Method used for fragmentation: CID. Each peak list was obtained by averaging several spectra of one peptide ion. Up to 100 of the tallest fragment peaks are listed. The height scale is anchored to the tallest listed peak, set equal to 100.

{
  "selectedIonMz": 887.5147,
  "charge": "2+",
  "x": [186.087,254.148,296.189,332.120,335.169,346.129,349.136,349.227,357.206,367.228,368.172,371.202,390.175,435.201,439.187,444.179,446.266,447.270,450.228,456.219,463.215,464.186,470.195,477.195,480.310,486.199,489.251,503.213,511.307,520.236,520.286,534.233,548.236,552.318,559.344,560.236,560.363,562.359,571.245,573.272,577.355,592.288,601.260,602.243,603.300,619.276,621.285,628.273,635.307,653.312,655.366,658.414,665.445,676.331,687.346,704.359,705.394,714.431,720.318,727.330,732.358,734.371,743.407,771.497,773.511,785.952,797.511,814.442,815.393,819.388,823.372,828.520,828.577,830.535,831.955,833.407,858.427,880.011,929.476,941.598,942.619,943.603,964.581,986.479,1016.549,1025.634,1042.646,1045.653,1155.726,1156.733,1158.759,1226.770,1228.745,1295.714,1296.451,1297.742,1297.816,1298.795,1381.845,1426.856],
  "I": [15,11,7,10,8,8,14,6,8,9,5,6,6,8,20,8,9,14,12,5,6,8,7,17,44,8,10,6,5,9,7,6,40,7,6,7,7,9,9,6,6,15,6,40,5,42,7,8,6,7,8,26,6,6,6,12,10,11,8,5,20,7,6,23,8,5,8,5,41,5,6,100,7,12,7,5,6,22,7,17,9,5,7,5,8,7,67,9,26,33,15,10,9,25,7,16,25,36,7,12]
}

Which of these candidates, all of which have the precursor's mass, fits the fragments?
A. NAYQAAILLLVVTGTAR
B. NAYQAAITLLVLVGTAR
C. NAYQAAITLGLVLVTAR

The answer is C.

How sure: 99%
Fragment annotation:
186.087 → b2
332.120 → b3-NH3
357.206 → int. AAIT
446.266 → y4
477.195 → b4
520.236 → a5
548.236 → b5
559.344 → y5
601.260 → b6-H2O
602.243 → b6-NH3
619.276 → b6
658.414 → y6
704.359 → a7
732.358 → b7
771.497 → y7
785.952 → y15-H2O^2
815.393 → b8-H2O
828.520 → y8
833.407 → b8
929.476 → b9-NH3
941.598 → y9
986.479 → b10-NH3
1025.634 → y10-NH3
1042.646 → y10
1155.726 → y11
1156.733 → y11 isotope
1226.770 → y12
1297.816 → y13